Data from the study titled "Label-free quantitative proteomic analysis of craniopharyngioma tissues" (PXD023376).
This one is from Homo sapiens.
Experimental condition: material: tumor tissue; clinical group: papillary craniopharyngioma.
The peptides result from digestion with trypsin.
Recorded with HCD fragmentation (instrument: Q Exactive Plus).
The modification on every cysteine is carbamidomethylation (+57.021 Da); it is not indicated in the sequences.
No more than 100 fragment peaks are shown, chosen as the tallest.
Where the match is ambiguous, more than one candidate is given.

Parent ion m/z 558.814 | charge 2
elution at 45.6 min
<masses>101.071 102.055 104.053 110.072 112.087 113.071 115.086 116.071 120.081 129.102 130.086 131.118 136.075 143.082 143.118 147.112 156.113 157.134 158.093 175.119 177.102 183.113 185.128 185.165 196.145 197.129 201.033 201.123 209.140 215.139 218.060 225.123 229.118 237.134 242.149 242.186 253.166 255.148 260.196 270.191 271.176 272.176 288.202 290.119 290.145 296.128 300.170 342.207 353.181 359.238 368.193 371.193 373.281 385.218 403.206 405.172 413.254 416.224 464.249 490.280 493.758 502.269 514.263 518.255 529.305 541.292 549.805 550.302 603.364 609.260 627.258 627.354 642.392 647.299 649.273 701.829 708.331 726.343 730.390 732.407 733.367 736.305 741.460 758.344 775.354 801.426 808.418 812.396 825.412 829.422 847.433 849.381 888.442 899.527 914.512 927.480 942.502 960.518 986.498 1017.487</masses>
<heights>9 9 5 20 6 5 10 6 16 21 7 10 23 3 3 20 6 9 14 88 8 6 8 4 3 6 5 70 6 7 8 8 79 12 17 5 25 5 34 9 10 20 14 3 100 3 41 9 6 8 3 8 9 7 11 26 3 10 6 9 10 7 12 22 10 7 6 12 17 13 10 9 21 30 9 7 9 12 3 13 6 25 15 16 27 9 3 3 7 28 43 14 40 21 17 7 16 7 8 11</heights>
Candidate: LRDEIMALR
P(correct): 99%
Other contenders: none
Modified residues: none | Calculated monoisotopic mass: 1115.6121 Da | Bond coverage: 8 of 8 | Protein's organism: Homo sapiens | Measured neutral mass: 1115.613 Da | Order not shown by the fragments: none
Fragment assignments:
mz,ion
102.055,imm(E)
104.053,imm(M)
112.087,imm(R-NH3)
158.093,y1-NH3
175.119,y1
253.166,b2-NH3
270.191,b2
271.176,y2-NH3
288.202,y2
359.238,y3
368.193,b3-NH3
385.218,b3
490.280,y4
493.758,y8-NH3^2
502.269,y8^2
514.263,b4
549.805,precursor-H2O^2
550.302,precursor-NH3^2
603.364,y5
732.407,y6
801.426,a7
812.396,b7-NH3
829.422,b7
847.433,y7
914.512,a8
942.502,b8
986.498,y8-NH3
Looks chimeric with: GCGTVLLSGPR (2+, m/z 558.80): b2 218.060, y4 416.224, y5 529.305, y6 642.392, y7 741.460, y9 899.527